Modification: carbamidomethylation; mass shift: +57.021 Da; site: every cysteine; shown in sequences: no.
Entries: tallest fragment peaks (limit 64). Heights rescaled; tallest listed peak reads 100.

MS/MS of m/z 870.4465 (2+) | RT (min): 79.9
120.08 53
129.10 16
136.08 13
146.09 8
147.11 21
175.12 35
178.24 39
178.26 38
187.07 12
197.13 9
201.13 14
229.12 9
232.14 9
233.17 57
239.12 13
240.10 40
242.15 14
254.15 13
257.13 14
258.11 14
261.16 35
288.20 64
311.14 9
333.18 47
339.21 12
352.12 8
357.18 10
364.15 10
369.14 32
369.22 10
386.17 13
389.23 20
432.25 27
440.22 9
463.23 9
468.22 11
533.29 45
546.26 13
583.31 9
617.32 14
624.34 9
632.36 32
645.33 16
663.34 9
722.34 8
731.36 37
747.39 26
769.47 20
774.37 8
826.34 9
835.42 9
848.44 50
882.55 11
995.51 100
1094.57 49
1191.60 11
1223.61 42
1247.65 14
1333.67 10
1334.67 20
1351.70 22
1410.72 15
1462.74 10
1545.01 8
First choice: FLQQEVFTDVTVGEK
Estimated probability: 99%
PTMs: none
Chemical formula: C79H122N18O26
Observed mass: 1738.878 Da
Order not shown by the fragments: F1-L2, G13-E14
Peak assignments: y9 = 995.51 | a2 = 233.17 | imm. F = 120.08 | y8 = 848.44 | y10 = 1094.57 | y3 = 333.18 | y5 = 533.29 | y11 = 1223.61 | internal QE-H2O = 240.10 | b2 = 261.16 | y6 = 632.36 | y4 = 432.25 | y7 = 747.39 | y1 = 147.11 | y1-H2O = 129.10 | internal QQ = 257.13 | internal QE = 258.11 | internal VT = 201.13 | internal LQ = 242.15 | internal QQE = 386.17 | internal GE = 187.07 | internal QEV = 357.18 | y12-H2O = 1333.67 | internal EV = 229.12

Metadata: The material is from Moorella thermoacetica ATCC 39073. Experimental condition: strain: ATCC 39073. Digestion was done with trypsin. Fragmentation: HCD; instrument: Orbitrap Fusion Lumos.